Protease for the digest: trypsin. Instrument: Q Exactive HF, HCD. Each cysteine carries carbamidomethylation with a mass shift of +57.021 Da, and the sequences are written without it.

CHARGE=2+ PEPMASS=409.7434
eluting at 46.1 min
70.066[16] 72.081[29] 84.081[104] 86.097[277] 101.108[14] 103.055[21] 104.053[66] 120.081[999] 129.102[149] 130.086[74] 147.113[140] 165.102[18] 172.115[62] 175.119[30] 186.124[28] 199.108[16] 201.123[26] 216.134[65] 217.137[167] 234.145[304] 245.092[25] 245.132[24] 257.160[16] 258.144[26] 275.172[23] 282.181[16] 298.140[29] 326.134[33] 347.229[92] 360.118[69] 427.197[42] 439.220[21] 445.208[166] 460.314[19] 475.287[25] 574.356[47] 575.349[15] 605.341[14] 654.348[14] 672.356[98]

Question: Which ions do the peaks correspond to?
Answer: 147.11 = y1 +K; 275.17 = y2 +Q; 475.29 = y4 +SI; 574.36 = y5 +V; 245.13 = b2 +MI; 129.10 = y1-H2O; 130.09 = y1-NH3; 257.16 = y2-H2O; 258.14 = y2-NH3; 217.14 = a2; 72.08 = imm(V); 84.08 = imm(K-NH3); 86.10 = imm(L/I); 101.11 = imm(K); 104.05 = imm(M)

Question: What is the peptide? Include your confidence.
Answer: MIVSIQK [0.95]

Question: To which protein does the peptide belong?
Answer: Peptidase, M16 family (PBR_0432, D8DUF2), residues 265 to 271.

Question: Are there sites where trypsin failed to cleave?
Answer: There are none.

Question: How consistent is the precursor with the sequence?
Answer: With a calculated m/z of 409.7439, the error comes to -1.1 ppm.